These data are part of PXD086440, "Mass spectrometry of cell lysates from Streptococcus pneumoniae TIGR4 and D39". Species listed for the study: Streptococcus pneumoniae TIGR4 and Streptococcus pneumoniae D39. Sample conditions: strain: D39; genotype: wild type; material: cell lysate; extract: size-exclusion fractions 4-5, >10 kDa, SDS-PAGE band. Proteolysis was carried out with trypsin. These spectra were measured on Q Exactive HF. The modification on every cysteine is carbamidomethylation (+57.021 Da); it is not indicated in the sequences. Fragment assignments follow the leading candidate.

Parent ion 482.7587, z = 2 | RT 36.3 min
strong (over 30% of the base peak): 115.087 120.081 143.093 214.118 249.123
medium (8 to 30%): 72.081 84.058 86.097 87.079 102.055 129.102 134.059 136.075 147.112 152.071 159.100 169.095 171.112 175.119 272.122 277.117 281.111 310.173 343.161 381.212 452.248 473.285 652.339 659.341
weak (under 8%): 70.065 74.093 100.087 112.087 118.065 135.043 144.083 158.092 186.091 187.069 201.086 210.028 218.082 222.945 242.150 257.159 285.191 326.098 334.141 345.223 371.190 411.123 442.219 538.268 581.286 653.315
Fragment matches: 147.112 y1 +K; 310.173 y2 +Y; 381.212 y3 +A; 452.248 y4 +A; 581.286 y5 +E; 652.339 y6 +A; 214.118 b3 +AAA; 129.102 y1-H2O; 115.087 a2; 242.150 int(AAV); 272.122 int(AEA); 343.161 int(AEAA); 371.190 int(AVAE); 72.081 imm V; 102.055 imm E; 136.075 imm Y
ID: AAAVAEAAYK
How sure: 99%
Other contenders: none found
Modifications: none
Theoretical neutral mass: 963.5025 Da
Error: +0.3 ppm
Matched intensity: 33%
Backbone bonds with an ion: 7 of 9
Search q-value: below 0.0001
Protein's organism: Streptococcus pneumoniae
Observed mass: 963.503 Da